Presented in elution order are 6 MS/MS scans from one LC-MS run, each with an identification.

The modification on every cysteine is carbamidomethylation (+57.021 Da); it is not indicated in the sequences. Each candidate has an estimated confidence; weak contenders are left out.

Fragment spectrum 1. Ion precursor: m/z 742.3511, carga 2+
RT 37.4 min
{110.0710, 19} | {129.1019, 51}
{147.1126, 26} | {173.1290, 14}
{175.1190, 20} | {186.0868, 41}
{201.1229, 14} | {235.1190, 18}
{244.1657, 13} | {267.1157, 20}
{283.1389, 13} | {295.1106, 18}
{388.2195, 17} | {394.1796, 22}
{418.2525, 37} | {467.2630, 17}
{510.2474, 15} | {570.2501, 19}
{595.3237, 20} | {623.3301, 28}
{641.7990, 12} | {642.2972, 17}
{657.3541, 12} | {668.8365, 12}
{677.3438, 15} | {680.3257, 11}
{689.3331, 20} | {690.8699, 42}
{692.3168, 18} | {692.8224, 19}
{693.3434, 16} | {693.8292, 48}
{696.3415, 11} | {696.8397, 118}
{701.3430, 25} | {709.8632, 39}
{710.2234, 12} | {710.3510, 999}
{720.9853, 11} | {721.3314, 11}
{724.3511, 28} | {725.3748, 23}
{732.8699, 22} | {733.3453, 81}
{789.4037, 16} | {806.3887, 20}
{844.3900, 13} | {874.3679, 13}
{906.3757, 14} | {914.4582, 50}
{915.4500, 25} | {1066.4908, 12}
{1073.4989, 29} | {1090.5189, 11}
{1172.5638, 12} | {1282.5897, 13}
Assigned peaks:
ion	m/z
y1	175.12
a2	267.12
b2	295.11
b3	394.18
y3	418.25
y12^2+	668.84
precursor-64^2+	710.35
precursor-18^2+	733.35
y7-17	844.39
y10-17	1073.50
y10	1090.52
y11-17	1172.56
Assignment: M(ox)FVGTAAQEDRSR
P(correct): 90%
Chemical formula: C60H98N20O22S
Mass error: -0.6 ppm
Bonds covered: 5 of 12
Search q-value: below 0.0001
Residues the ladder does not order: G4-D10, R11-S12

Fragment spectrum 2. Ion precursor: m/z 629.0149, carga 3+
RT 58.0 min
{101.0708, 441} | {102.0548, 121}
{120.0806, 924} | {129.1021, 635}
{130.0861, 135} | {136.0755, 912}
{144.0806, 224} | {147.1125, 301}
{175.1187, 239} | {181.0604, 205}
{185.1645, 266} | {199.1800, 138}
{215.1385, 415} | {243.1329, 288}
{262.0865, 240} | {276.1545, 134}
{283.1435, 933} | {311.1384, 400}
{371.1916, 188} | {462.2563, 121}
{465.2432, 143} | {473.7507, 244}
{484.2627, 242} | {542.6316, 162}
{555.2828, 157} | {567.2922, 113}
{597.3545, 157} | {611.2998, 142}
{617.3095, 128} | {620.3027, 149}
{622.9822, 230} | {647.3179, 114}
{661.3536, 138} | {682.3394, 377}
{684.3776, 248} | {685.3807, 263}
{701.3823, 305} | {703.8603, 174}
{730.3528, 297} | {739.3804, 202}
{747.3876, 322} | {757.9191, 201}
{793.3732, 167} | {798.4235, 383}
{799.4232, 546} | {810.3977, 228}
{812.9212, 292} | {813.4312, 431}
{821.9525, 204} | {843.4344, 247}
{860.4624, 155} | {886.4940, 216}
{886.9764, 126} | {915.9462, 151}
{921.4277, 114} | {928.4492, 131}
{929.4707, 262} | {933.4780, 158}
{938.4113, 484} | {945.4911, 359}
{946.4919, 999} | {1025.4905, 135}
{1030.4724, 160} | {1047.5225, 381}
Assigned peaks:
ion	m/z
Imm-Q	101.07
Imm-E	102.05
y1-18	129.10
y1-17	130.09
y1	147.11
a2	215.14
b2	243.13
y2	276.15
b3	371.19
y5	661.35
y12^2+	701.38
y13^2+	757.92
b7	798.42
y14-17^2+	813.43
y14^2+	821.95
Assignment: LEQIGKELAELKEQEK
P(correct): 90%
Chemical formula: C82H141N21O29
Mass error: +1.3 ppm
Bonds covered: 7 of 15
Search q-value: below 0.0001
Residues the ladder does not order: L1-E2, G5-E7, L8-L11, K12-Q14

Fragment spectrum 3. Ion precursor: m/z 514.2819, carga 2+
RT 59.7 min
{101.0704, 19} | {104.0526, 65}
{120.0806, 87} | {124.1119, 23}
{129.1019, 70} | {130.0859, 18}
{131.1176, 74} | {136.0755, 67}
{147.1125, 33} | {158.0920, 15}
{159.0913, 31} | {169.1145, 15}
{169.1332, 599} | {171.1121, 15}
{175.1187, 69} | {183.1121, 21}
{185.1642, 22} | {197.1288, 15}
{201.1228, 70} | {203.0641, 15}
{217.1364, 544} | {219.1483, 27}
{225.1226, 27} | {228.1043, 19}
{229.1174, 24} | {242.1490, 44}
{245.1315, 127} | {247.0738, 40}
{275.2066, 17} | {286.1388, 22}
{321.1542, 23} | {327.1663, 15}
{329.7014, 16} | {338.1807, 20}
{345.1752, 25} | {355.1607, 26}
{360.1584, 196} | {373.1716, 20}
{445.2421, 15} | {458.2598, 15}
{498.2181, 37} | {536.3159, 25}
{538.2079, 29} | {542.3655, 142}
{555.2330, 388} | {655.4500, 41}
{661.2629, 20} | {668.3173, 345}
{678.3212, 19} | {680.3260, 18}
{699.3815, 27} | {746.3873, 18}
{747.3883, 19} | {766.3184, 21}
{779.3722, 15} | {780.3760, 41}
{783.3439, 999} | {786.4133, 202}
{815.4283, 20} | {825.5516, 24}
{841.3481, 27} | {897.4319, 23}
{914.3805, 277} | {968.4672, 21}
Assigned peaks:
ion	m/z
Imm-Q	101.07
Imm-F	120.08
Imm-Y	136.08
y1-17	158.09
y1	175.12
b2-17	225.12
b2	242.15
y4	536.32
y5	699.38
y6	786.41
Assignment: LQSYFITR
P(correct): 90%
Chemical formula: C48H74N12O13
Mass error: -0.6 ppm
Bonds covered: 4 of 7
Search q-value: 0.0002
Residues the ladder does not order: L1-Q2, F5-T7
Probable co-eluting peptide: LMDIGCYR, charge 2, m/z 514.24; its peaks: b2 245.13, y2 338.18, b3 360.16, y4 555.23, y5 668.32, y6 783.34, y7 914.38

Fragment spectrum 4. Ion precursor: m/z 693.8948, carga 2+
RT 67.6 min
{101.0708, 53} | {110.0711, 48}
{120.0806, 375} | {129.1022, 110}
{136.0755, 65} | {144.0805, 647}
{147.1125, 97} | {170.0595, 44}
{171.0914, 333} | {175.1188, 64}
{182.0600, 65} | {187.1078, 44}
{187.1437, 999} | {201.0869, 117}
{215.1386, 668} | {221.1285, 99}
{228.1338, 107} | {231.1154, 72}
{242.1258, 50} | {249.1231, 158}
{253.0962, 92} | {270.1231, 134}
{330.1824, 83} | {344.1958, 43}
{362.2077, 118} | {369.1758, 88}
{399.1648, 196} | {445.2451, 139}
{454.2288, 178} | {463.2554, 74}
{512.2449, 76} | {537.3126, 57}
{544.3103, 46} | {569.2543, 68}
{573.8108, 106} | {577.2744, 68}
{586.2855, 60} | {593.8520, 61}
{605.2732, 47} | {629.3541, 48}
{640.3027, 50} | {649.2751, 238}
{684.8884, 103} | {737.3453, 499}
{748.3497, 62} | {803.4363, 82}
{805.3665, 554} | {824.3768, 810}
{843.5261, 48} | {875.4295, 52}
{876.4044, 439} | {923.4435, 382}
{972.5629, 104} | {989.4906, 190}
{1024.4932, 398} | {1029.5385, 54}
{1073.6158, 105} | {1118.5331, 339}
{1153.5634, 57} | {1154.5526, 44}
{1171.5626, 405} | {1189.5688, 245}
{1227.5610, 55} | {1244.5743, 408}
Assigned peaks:
ion	m/z
y1-18	129.10
y1	147.11
b2	201.09
y9^2+	537.31
y10^2+	593.85
precursor-18^2+	684.89
y7	843.53
y8	972.56
y9	1073.62
Assignment: EALTEEVLNKIK
P(correct): 90%
Chemical formula: C61H107N15O21
Mass error: -1.1 ppm
Bonds covered: 5 of 11
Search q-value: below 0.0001
Residues the ladder does not order: E1-A2, E6-I11
Probable co-eluting peptide: TLFTVSPADGSYK, charge 2, m/z 693.35; its peaks: b2 215.14, b3 362.21, y4 454.23, b4 463.26, y5 569.25, y7 737.35, y8 824.38, y9 923.44, b10 989.49, y10 1024.49, y11 1171.56

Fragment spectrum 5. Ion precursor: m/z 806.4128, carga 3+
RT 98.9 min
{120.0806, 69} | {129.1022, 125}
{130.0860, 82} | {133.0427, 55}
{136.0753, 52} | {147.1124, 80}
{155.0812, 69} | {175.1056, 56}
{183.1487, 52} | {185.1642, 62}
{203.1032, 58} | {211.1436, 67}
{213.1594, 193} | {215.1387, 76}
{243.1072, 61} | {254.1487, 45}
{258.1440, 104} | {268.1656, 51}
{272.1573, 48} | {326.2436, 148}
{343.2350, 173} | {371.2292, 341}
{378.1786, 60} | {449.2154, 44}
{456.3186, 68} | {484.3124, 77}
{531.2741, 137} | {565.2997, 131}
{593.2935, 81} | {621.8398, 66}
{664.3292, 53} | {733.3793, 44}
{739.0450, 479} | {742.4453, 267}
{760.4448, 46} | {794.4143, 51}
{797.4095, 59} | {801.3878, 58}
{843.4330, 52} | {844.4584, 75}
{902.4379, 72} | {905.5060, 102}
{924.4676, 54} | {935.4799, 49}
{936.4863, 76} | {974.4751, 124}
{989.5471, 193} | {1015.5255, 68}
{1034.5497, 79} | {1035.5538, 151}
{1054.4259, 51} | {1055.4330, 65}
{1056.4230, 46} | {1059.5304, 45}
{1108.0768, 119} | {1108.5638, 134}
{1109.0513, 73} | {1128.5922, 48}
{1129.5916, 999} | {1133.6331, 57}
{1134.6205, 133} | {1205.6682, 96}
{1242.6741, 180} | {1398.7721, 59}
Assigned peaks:
ion	m/z
y1-18	129.10
y1-17	130.09
Imm-C(cam)	133.04
Imm-Y	136.08
y1	147.11
a2	175.11
b2	203.10
a3	272.16
y5	593.29
y6	664.33
y21^3+	739.05
y15^2+	794.41
y7	801.39
y8	902.44
b10	974.48
y9	1015.53
y20^2+	1059.53
y21^2+	1108.08
y10	1128.59
Assignment: TTPGITCVSGAMLLLTHAPEYGK
P(correct): 99%
Chemical formula: C106H173N27O33S2
Mass error: +1.5 ppm
Bonds covered: 11 of 22
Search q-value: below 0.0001
Residues the ladder does not order: G4-V8, S9-G10, A11-L13, P19-G22
Probable co-eluting peptide: ITGVIPVDLAVEQMK, charge 2, m/z 806.95; its peaks: b2 215.14, b4 371.23, b5 484.31, y10 1129.59, y11 1242.67, y13 1398.77

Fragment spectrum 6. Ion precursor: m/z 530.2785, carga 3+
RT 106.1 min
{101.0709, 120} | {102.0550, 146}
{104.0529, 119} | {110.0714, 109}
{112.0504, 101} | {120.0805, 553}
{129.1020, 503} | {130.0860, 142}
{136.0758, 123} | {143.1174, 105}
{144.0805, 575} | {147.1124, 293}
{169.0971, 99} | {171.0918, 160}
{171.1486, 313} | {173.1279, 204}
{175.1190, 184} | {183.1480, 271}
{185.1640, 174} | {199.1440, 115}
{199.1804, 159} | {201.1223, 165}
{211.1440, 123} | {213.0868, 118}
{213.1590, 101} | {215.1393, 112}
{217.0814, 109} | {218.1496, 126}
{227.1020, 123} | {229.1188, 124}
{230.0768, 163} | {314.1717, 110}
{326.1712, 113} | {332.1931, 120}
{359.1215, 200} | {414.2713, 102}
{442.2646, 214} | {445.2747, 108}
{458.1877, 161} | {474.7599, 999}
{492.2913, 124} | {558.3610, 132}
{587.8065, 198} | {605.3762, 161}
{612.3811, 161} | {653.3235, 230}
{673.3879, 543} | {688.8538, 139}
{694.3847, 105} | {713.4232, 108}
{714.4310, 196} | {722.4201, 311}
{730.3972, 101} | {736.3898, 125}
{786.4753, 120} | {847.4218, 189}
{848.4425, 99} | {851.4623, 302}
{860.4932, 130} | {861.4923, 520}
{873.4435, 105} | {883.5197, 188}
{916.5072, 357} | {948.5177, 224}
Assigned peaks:
ion	m/z
Imm-E	102.06
Imm-F	120.08
y1-18	129.10
y1-17	130.09
y1	147.11
y2-17	201.12
y2	218.15
b2	230.08
int PID	326.17
y3	332.19
b3	359.12
y8^2+	442.26
y4	445.27
b4	458.19
y5	558.36
y6	673.39
y7	786.48
y8	883.52
Assignment: DNEVFTPIDLINAK
P(correct): 99%
Chemical formula: C71H113N17O24
Mass error: -0.5 ppm
Bonds covered: 11 of 13
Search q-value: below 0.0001
Residues the ladder does not order: D1-N2, F5-T6

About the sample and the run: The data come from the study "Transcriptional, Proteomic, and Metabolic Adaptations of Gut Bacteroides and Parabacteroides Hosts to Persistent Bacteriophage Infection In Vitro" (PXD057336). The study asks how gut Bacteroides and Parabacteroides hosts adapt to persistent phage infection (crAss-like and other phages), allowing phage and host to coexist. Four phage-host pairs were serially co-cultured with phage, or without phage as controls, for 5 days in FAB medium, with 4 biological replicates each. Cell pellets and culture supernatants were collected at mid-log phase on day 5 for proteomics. The proteins were cleaved with trypsin. Measured on Orbitrap Exploris 480 (HCD).